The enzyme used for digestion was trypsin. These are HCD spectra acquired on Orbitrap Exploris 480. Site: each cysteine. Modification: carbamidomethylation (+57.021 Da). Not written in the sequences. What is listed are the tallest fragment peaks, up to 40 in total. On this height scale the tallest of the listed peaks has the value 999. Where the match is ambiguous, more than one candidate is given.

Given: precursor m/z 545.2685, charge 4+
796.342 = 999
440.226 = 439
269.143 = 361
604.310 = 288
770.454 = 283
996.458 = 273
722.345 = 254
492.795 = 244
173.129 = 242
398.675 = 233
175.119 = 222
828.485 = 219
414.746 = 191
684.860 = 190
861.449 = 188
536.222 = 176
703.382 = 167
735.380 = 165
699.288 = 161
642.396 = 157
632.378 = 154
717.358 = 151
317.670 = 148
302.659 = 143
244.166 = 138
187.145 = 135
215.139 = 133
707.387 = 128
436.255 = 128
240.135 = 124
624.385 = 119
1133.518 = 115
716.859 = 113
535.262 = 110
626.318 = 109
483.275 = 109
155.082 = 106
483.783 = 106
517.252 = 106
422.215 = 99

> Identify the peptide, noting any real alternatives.
ERPGPPTPAAAHSIPYNSCR (0.99)

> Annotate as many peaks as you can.
y1: 175.119
y4: 536.222
y5: 699.288
y6: 796.342
y6++: 398.675
y8: 996.458
y9: 1133.518
y13++: 722.345
b4: 440.226
b5++: 269.143
b6++: 317.670
b7: 735.380
b4-H2O: 422.215
b13-H2O++: 626.318
a7: 707.387
internal PG: 155.082
internal PAA: 240.135
internal PAAAHS: 535.262

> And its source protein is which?
Mitochondrial antiviral-signaling protein (MAVS, Q7Z434), residues 115 to 134.